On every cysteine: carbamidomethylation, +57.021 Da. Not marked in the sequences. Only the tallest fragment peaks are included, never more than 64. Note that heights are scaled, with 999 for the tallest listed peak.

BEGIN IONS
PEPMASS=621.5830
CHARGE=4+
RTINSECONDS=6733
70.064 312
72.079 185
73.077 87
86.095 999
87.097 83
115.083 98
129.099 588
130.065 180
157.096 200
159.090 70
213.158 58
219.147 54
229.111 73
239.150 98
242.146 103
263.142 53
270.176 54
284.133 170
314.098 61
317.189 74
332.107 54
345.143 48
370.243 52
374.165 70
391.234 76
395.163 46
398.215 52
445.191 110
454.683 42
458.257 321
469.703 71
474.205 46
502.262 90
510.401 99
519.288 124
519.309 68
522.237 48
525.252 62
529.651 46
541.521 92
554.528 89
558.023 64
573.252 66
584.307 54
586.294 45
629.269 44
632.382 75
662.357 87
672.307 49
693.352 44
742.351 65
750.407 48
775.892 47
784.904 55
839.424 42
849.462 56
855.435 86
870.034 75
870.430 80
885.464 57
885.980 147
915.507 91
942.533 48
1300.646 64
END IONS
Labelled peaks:
y2 +PF: 263.142
y3 +K: 391.234
y4 +Q: 519.288
y5 +L: 632.382
y7 +PW: 915.507
y7 2+: 458.257
y15 2+: 885.464
b2 +GV: 157.096
b15 2+: 784.904
y4-NH3: 502.262
b15-H2O 2+: 775.892
int VI: 213.158
int DDT-H2O: 314.098
int DDT: 332.107
int LQK: 370.243
int HFL: 398.215
int IDDT: 445.191
immonium P: 70.064
immonium V: 72.079
immonium L/I: 86.095
immonium W: 159.090
Assignment: GVIDDTIGEGTHFLIPWLQKPF (probable)
Chemical formula: C118H175N27O32; Protein: Prohibitin (L484_017655, W9S8G3); Precursor neutral mass: 2482.303 Da

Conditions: Material from Morus alba was analysed. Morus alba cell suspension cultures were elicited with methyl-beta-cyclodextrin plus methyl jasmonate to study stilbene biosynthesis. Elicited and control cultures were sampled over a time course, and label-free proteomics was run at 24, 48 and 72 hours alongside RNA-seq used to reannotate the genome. Conditions of this sample: material: suspension culture cells; extract: total protein, phenol extraction, tryptic digest; time: 24 h. Cleaved with trypsin. Instrument: 6550 iFunnel Q-TOF LC/MS; fragmentation: CID.